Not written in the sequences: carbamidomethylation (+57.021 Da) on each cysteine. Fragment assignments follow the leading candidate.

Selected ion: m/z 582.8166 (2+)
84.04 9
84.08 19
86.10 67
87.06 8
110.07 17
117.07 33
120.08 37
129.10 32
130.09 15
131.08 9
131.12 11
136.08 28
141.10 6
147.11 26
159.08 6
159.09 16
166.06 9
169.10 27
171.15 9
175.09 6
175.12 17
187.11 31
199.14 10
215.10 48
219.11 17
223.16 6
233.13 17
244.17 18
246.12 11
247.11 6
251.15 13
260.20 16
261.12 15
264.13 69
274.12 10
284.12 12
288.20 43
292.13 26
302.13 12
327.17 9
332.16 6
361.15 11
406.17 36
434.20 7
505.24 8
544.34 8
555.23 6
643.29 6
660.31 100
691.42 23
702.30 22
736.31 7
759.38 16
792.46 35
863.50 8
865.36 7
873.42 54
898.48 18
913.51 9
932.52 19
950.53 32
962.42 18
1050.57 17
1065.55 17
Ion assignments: {"147.11": "y1", "260.20": "y2", "544.34": "y5", "691.42": "y6", "792.46": "y7", "863.50": "y8", "950.53": "y9", "1065.55": "y10", "215.10": "b2", "302.13": "b3", "129.10": "y1-H2O", "130.09": "y1-NH3", "932.52": "y9-H2O", "284.12": "b3-H2O", "187.11": "a2", "434.20": "internal-ATFN", "84.08": "immonium K-NH3", "86.10": "immonium L/I", "87.06": "immonium N", "120.08": "immonium F"}
First choice: VDSATFNAVIK
ID confidence: 99%
Mods: none; Formula: C52H85N13O17; Share of listed intensity explained: 37%; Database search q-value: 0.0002; Protein: Uncharacterized protein (NEMVEDRAFT_v1g103525, A7S3X4); Protein positions: 47-57; Organism: Nematostella vectensis

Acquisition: The sample was sourced from Nematostella vectensis. The peptides come from proteins digested with trypsin. Recorded on Q Exactive. Where isotope peaks gave a fragment's charge, it was converted to its singly charged m/z.